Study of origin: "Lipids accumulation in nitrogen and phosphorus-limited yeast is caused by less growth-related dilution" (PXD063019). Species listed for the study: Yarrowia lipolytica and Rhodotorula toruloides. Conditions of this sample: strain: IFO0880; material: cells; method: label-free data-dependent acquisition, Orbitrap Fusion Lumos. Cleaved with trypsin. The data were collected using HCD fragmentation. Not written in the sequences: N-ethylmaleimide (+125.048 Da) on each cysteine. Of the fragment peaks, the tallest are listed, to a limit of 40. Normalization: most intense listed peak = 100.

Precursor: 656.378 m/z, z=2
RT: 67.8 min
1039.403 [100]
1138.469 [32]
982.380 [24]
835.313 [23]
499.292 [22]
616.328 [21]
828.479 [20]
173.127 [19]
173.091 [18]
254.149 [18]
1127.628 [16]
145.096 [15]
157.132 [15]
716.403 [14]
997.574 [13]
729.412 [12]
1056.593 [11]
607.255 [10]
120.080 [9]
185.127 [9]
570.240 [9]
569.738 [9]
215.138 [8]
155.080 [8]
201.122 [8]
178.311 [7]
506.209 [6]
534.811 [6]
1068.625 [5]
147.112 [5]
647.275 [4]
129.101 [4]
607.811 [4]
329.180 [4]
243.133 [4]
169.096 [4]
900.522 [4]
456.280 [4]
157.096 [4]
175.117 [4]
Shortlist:
1) AIADLVIPVDASK, probability 99%
Modified residues: none | Calculated monoisotopic mass: 1310.7446 Da | Cleavages seen: 6 of 12 | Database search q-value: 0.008 | Source protein: Hsp70 protein-domain containing protein (FGENESH: predicted gene_3.284, A0A0K3CBG2) | Location: 580-592 | Species: Rhodotorula toruloides | Measured neutral mass: 1310.741 Da | Order not shown by the fragments: A1-I2, D4-L5, P8-S12
Fragment ions: y1-H2O 129.10; y1 147.11; a2 157.13; b2 185.13; y6 616.33; y7 729.41; y8 828.48; y10 1056.59; y11 1127.63